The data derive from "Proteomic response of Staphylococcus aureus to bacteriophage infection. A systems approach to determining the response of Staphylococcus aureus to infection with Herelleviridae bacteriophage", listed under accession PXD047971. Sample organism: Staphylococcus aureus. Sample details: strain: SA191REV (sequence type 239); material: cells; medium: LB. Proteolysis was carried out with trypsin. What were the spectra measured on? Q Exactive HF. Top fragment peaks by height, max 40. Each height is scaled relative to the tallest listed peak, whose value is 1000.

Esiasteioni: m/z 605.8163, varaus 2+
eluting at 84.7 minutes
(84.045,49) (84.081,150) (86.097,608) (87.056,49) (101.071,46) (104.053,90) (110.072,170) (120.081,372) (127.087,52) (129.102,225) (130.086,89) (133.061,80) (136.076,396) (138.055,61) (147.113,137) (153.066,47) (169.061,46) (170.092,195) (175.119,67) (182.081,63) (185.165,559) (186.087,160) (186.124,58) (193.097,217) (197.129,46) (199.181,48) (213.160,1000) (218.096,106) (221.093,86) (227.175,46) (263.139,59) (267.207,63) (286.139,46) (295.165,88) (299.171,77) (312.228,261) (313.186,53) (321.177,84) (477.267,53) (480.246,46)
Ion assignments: y1 +K at 147.113, y3 +SS at 321.177, y5 +GV at 477.267, y1-18 at 129.102, y1-17 at 130.086, a1 at 87.056, a2 at 218.096, int(DIG) at 286.139, Imm-K-17 at 84.081, Imm-L/I at 86.097, Imm-M at 104.053, Imm-F at 120.081
Peptide call: NMFIDIGVSSK (prob. 25%) / anything else (prob. 75%)